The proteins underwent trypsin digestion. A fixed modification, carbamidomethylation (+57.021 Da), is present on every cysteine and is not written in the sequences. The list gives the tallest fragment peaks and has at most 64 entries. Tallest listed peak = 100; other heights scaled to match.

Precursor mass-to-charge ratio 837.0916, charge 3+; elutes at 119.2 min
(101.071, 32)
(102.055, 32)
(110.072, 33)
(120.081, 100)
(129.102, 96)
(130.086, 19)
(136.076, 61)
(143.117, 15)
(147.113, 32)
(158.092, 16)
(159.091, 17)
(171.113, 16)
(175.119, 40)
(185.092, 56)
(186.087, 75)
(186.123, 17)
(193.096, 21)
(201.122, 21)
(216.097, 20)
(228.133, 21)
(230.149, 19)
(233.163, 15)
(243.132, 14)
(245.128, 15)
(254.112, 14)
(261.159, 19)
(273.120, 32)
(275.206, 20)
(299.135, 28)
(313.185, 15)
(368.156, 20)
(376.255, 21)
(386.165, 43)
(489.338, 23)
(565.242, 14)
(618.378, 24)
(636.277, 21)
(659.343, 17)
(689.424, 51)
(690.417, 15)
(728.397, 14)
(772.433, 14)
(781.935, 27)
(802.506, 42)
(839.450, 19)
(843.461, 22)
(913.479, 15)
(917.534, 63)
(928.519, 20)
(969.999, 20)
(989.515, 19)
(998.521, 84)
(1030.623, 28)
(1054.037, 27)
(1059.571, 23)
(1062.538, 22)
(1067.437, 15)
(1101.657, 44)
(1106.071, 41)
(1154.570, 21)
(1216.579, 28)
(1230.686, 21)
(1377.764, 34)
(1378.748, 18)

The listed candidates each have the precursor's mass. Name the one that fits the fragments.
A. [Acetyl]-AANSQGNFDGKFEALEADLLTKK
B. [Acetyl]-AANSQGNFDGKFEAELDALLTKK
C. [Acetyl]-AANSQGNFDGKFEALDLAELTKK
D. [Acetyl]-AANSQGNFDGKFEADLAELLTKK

C = [Acetyl]-AANSQGNFDGKFEALDLAELTKK. b and y ions with a match: 18 for A, 17 for B, 21 for C and 18 for D.

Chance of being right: 99%
Peak labels: {"101.071": "imm. Q", "102.055": "imm. E", "120.081": "imm. F", "129.102": "y1-H2O+", "130.086": "y1-NH3+", "147.113": "y1+", "158.092": "internal AN-CO", "185.092": "b2+", "186.087": "internal AN", "186.123": "internal GK", "216.097": "internal SQ", "230.149": "internal TK", "243.132": "internal EL", "273.120": "internal ANS", "275.206": "y2+", "299.135": "b3+", "368.156": "b4-H2O+", "376.255": "y3+", "386.165": "b4+", "489.338": "y4+", "618.378": "y5+", "689.424": "y6+", "781.935": "y14++", "802.506": "y7+", "839.450": "y15++", "917.534": "y8+", "969.999": "y17++", "989.515": "y18-H2O++", "998.521": "y18++", "1030.623": "y9+", "1054.037": "y19-NH3++", "1062.538": "y19++", "1101.657": "y10+", "1106.071": "y20++", "1154.570": "y21-NH3++", "1230.686": "y11+", "1377.764": "y12+"}